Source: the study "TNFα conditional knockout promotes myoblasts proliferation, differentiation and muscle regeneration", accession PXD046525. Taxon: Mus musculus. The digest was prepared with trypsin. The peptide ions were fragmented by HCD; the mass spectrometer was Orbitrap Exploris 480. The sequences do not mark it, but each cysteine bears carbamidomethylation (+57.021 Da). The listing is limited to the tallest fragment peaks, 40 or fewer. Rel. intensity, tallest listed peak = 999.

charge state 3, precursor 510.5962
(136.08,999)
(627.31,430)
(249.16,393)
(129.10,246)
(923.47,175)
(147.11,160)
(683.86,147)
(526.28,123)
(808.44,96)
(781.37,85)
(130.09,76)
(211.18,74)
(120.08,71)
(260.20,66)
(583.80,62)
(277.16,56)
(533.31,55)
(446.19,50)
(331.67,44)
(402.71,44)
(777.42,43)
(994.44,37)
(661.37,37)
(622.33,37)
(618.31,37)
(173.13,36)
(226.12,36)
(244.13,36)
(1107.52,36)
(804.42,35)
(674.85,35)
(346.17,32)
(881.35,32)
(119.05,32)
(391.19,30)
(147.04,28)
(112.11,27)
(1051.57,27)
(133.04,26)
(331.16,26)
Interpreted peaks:
| m/z | ion |
|---|---|
| 120.08 | immonium F |
| 129.10 | y1-H2O+ |
| 130.09 | y1-NH3+ |
| 133.04 | immonium C(cam) |
| 136.08 | immonium Y |
| 147.11 | y1+ |
| 244.13 | internal-DK |
| 249.16 | a2+ |
| 260.20 | y2+ |
| 277.16 | b2+ |
| 446.19 | internal-SDKD |
| 526.28 | y8++ |
| 533.31 | y4+ |
| 583.80 | y9++ |
| 618.31 | y10-H2O++ |
| 627.31 | y10++ |
| 661.37 | y5+ |
| 674.85 | y11-H2O++ |
| 683.86 | y11++ |
| 808.44 | y6+ |
| 923.47 | y7+ |
| 1051.57 | y8+ |
Suggested sequence: YLSDKDFQCLIK (0.99)
Formula: C69H108N16O21S
Calculated mass: 1528.7596 Da
Bonds covered: 10 of 11
Protein: PX domain-containing protein kinase-like protein (Pxk, Q8BX57)
Residues: 188-199
Organism: Mus musculus
Stretches of unproven order: C9-L10